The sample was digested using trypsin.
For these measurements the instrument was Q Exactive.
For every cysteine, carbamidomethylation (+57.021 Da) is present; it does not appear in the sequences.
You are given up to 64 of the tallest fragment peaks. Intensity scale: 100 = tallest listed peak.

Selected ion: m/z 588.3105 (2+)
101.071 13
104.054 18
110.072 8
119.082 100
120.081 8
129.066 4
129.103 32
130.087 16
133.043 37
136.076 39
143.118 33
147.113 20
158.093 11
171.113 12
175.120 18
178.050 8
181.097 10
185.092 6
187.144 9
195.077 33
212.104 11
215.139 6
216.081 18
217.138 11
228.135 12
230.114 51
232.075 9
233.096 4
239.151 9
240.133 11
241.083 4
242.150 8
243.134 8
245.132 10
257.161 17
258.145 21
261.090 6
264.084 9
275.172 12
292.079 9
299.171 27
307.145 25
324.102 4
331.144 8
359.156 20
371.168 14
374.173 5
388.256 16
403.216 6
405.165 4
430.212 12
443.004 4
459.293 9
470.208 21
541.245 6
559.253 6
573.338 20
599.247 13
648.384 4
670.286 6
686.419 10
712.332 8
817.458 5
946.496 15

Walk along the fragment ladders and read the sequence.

The precursor's neutral mass is 1174.606 Da, given m/z 588.3105 and charge 2+.

The y ladder begins at 19.018 (water plus a proton) and is read from the C-terminus:
y1 147.113: +128.095 = K
y2 275.172: +128.059 = Q
y3 388.256: +113.084 = L/I
y4 459.293: +71.037 = A
y5 573.338: +114.045 = N
y6 686.419: +113.081 = L/I
y7 817.458: +131.039 = M
y8 946.496: +129.038 = E
From the last y ion to the whole peptide (MH+): 229.12 = a gap, perhaps Q + T

b series (read from the N-terminus; start 1.007, a proton):
b2 230.114: +229.107 = a gap, perhaps Q + T
b3 359.156: +129.042 = E

Partial sequence: [gap 229.107]EMLNALQK. L is written for L/I.

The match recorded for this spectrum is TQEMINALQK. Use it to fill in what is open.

229.107 = TQ (calculated 229.106)
The whole peptide comes to 1174.602 Da, against 1174.606 measured.

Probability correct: 99%
Peaks accounted for:
  230.114 b_2
  129.103 y_1-H2O
  299.171 int(INA)
  258.145 y_2-NH3
  147.113 y_1
  573.338 y_5
  359.156 b_3
  104.054 imm. M
  257.161 y_2-H2O
  130.087 y_1-NH3
  388.256 y_3
  946.496 y_8
  101.071 imm. Q
  275.172 y_2
  430.212 int(MINA)
  212.104 b_2-H2O
  686.419 y_6
  459.293 y_4
  374.173 int(EMI)
  817.458 y_7
Further peaks fit a co-eluting peptide: VACMIEYCK (2+, m/z 587.26): b_2 171.113, y_2 307.145, b_3 331.144, y_3 470.208, y_4 599.247, y_5 712.332